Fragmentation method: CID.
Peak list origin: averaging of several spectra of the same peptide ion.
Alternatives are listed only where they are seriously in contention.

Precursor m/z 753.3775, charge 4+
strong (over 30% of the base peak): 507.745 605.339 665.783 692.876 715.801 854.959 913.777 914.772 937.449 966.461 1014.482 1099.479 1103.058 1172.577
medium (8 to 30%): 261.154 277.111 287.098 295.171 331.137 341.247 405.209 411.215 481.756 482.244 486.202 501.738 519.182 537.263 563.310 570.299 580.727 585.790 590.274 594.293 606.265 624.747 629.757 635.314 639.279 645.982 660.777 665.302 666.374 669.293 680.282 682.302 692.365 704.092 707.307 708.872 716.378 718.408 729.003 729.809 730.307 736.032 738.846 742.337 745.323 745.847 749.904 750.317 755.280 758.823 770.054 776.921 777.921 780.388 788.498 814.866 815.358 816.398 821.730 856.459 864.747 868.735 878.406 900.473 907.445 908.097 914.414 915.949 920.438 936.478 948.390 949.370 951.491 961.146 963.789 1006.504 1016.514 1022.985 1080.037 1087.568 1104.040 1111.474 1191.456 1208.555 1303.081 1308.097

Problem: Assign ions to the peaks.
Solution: 537.263 [y4], 780.388 [y6], 1014.482 [y8], 507.745 [y8 2+], 585.790 [y10 2+], 635.314 [y11 2+], 776.921 [y14 2+], 854.959 [y16 2+], 570.299 [y16 3+], 821.730 [y22 3+], 864.747 [y23 3+], 913.777 [y24 3+], 937.449 [y25 3+], 966.461 [y26 3+], 680.282 [b12 2+], 729.809 [b13 2+], 814.866 [b15 2+], 405.209 [y3-NH3], 730.307 [b13 2+ iso1]

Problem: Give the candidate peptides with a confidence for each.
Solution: ISAFEC[Carbamidomethyl]VHDGWGVAVLVGVPHKDDQFK
Est. probability: 0.99
Runners-up: -

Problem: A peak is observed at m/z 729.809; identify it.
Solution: The peak at m/z 729.809 comes from b13 2+, that is, the first 13 residues (ISAFECVHDGWGV), charge 2+.